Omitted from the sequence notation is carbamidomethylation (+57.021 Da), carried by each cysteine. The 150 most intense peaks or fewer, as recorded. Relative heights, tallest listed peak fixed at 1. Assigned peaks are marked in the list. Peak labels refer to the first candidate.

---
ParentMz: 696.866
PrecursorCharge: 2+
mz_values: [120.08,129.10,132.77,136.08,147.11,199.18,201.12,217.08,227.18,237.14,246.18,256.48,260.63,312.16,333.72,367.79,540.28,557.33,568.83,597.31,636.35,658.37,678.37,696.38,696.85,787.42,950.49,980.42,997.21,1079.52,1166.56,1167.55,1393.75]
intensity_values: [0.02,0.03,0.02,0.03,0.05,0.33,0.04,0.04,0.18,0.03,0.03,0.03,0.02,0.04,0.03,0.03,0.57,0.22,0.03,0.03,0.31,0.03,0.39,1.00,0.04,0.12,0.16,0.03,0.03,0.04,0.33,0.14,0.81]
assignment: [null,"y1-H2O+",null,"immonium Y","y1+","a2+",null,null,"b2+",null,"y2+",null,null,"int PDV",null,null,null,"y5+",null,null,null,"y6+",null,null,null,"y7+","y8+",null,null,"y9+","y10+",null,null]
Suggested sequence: LLSEYETPDVVK
Confidence in the match: weak, 55%
Next best: ILSEYETPDVVK - weak, 45%
The I/L forms fit the peaks equally well.

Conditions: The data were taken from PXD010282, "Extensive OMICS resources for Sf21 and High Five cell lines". Species in the dataset: Spodoptera frugiperda and Trichoplusia ni. Proteolysis was carried out with trypsin. The software merged each recognised isotope cluster into one peak at charge 1.